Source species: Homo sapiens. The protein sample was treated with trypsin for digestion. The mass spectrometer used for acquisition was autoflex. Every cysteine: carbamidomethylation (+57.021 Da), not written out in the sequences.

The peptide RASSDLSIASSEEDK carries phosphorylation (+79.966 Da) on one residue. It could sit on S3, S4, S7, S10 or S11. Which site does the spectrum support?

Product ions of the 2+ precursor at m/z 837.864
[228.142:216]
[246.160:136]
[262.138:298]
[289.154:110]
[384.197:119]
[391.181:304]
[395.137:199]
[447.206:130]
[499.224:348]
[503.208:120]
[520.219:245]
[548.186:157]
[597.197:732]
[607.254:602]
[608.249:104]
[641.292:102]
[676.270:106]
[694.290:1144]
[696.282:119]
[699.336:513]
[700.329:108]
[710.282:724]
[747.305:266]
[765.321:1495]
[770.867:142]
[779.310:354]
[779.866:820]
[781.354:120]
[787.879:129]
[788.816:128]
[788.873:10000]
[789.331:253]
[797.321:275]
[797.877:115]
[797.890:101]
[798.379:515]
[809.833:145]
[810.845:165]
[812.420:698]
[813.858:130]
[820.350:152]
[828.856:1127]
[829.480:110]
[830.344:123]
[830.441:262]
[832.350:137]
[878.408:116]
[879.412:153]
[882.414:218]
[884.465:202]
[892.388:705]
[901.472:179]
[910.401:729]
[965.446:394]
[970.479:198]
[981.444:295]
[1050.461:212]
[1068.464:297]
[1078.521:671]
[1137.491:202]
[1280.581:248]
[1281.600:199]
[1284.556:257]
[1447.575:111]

The residue carrying it is S3: RAS[Phospho]SDLSIASSEEDK. A fit to b3 at 395.137 and y12 at 1280.581 is obtained with S3 and not with S4. It is S3, and not S7, that fits b5 at 597.197, b6 at 710.282 and y10 at 1078.521. b5 at 597.197, y6 at 694.290 and y7 at 765.321 will fit S3 but will not fit S10.

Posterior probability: 0.90
Other possibilities: RASS[Phospho]DLSIASSEEDK [0.05]
Assignments (first sequence):
228.142	b2
262.138	y2
384.197	b4-H3PO4
391.181	y3
395.137	b3
499.224	b5-H3PO4
520.219	y4
597.197	b5
607.254	y5
676.270	y6-H2O
694.290	y6
699.336	b7-H3PO4
710.282	b6
747.305	y7-H2O
765.321	y7
779.310	b7-H2O
788.873	p-H3PO4++
797.321	b7
812.420	b8-H3PO4
828.856	p-H2O++
878.408	y8
892.388	b8-H2O
910.401	b8
965.446	y9
970.479	b10-H3PO4
981.444	b9
1050.461	b10-H2O
1068.464	b10
1078.521	y10
1137.491	b11-H2O
1280.581	y12
1284.556	b12
1447.575	y13